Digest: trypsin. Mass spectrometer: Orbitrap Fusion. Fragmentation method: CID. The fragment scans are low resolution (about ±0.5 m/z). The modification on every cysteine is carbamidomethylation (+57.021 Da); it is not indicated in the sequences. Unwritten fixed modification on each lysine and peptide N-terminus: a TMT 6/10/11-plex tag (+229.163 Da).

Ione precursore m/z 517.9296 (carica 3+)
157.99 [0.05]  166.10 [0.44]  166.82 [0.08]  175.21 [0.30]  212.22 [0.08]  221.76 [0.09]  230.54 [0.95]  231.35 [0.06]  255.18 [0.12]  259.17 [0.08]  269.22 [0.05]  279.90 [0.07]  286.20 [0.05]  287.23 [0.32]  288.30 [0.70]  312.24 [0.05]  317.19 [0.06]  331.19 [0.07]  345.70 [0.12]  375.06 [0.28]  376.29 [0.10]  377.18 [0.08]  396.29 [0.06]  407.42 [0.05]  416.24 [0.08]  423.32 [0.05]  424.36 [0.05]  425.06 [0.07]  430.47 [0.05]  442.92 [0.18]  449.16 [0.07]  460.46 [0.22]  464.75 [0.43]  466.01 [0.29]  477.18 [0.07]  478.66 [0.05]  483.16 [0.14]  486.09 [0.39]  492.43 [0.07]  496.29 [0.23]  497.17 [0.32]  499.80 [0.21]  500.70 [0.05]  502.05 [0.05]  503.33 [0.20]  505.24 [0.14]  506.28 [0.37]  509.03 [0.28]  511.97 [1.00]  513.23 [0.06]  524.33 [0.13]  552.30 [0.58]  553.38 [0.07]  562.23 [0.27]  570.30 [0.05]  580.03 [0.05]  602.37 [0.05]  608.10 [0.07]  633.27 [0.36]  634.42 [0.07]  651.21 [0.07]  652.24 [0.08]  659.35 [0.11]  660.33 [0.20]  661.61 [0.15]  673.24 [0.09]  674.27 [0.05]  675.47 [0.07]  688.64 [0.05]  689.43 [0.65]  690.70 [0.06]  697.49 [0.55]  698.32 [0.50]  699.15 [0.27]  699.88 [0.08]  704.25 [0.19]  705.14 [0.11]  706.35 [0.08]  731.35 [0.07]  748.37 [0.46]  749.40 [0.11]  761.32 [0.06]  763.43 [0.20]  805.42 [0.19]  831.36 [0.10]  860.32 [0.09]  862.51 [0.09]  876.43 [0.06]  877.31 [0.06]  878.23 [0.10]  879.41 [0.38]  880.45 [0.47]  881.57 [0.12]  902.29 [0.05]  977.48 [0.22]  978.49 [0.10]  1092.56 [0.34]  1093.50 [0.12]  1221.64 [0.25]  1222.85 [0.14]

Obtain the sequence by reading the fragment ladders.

Precursor: m/z 517.9296; charge: 3+; neutral mass: 1550.767 Da.

b ladder as read from the N-terminus, with a proton (1.007) as the base:
b2 505.24: +504.23 = a mass that would fit C(+57.02) + D, or F + Q, or M(+15.99) + Q, after taking off the terminal +229.16
b3 562.23: +56.99 = G
b4 633.27: +71.04 = A
b? 761.32: +128.05 = a mass that would fit Q, or A + G
b? 862.51: +101.19 = T
b? 977.48: +114.97 = D
b? 1092.56: +115.08 = D
b? 1221.64: +129.08 = E
How far from the last b ion to MH+ minus water? 312.12 = possibly R + R

From these steps alone: {504.23}GA{128.05}TDDE{312.12}.

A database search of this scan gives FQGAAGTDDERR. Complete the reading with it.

- [TMT6plex]-FQ: calculated 504.290, observed 504.23
- AG: calculated 128.059, observed 128.05
- RR: calculated 312.202, observed 312.12
Calculated mass 1550.764 Da; observed 1550.767 Da.

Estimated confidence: 99%
Assigned peaks: 166.10 is y(2)++, 175.21 is y(1)+, 288.30 is y(4)++, 345.70 is y(5)++, 396.29 is y(6)++, 460.46 is y(8)++, 505.24 is b(2)+, 511.97 is prec-H2O+++, 524.33 is y(10)++, 562.23 is b(3)+, 602.37 is b(10)-H2O++, 633.27 is b(4)+, 634.42 is b(4)+ isotope, 689.43 is b(11)++, 761.32 is b(6)+, 831.36 is y(7)-NH3+, 862.51 is b(7)+, 977.48 is b(8)+, 978.49 is b(8)+ isotope, 1092.56 is b(9)+, 1093.50 is b(9)+ isotope, 1221.64 is b(10)+